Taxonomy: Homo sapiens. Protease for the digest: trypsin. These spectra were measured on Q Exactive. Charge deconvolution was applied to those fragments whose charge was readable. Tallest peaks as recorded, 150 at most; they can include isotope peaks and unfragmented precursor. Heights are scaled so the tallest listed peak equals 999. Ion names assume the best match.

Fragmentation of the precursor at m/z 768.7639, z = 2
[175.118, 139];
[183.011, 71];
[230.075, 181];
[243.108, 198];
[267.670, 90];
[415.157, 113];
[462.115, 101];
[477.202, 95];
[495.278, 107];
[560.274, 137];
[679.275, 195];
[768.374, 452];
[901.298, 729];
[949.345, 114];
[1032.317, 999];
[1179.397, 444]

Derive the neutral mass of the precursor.
1535.513 Da; that is (m/z − 1.00728) times 2.

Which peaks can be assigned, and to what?
y1 (175.118); int ND (230.075); b3 (243.108); y5 (679.275); y6 (901.298); y7 (1032.317); y8 (1179.397)

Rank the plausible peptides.
1. GANDFMC(cys)DEMER, probable

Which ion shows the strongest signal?
The peak at m/z 1032.317 belongs to y7, i.e. the last 7 residues (MCDEMER), charge 1+.

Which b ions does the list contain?
b3.

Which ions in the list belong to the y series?
y1, y5, y6, y7 and y8.